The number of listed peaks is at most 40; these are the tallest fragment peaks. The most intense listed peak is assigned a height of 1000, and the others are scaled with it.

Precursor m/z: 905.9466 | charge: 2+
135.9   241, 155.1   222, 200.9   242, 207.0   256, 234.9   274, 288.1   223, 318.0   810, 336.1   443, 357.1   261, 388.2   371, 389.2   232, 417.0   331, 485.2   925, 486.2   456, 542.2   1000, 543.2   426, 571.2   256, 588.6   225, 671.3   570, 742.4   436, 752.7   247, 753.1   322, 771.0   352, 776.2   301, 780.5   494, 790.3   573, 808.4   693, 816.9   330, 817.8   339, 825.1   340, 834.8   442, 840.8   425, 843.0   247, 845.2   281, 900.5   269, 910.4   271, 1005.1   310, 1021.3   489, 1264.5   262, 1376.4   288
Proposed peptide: SFTVLSADTFAEGPPSGK
Confidence: 99%
Mass error: +0.1 ppm | Matched intensity: 39% | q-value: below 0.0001 | Protein's organism: Trichodesmium erythraeum | Measured neutral mass: 1809.879 Da
Peak labels: 542.2 [y6], 485.2 [y5], 318.0 [b3-H2O], 671.3 [y7], 336.1 [b3], 742.4 [y8], 543.2 [y6 isotope], 388.2 [y4], 1376.4 [y14], 234.9 [b2], 207.0 [a2], 588.6 [y12++]

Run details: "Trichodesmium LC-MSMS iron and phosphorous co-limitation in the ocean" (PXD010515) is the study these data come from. Sample: Trichodesmium erythraeum IMS101. Experimental condition: strain: IMS101. Digestion: trypsin. These spectra were measured on Orbitrap Fusion. Fragment m/z values are accurate only to about 0.5.